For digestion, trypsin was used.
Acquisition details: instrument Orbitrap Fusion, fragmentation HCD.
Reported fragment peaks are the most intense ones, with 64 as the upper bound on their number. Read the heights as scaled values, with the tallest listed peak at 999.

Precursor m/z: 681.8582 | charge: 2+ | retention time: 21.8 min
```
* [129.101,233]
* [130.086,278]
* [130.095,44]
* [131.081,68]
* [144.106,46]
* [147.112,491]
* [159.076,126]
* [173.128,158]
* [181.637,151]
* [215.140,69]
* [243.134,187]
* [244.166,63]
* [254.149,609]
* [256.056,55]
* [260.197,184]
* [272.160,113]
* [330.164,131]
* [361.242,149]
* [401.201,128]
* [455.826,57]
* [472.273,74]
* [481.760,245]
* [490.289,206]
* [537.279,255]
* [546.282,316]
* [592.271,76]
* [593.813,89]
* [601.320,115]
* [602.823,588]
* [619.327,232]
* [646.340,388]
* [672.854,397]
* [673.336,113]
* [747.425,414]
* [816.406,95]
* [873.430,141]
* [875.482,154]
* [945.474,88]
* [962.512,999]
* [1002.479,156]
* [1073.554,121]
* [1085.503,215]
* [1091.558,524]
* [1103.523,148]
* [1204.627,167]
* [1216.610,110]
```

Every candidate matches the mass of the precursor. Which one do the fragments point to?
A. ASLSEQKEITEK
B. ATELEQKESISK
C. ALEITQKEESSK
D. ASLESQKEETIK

D, peptide ASLESQKEETIK.

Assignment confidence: confident, 99%
Ions assigned:
962.51: y8
254.15: b3-H2O
602.82: y10^2+
1091.56: y9
147.11: y1
747.43: y6
672.85: p-H2O^2+
646.34: y11^2+
546.28: y9^2+
130.09: y1-NH3
537.28: y9-H2O^2+
481.76: y8^2+
129.10: y1-H2O
619.33: y5
1085.50: b10-H2O
490.29: y4
243.13: int(LE)
260.20: y2
1204.63: y10
1002.48: b9
875.48: y7
361.24: y3
1103.52: b10
873.43: b8
330.16: int(SLE)
401.20: b4
159.08: b2
1073.55: y9-H2O
601.32: y5-H2O
673.34: p-NH3^2+
272.16: b3
1216.61: b11
593.81: y10-H2O^2+
472.27: y4-H2O
215.14: int(TI)
131.08: a2
244.17: a3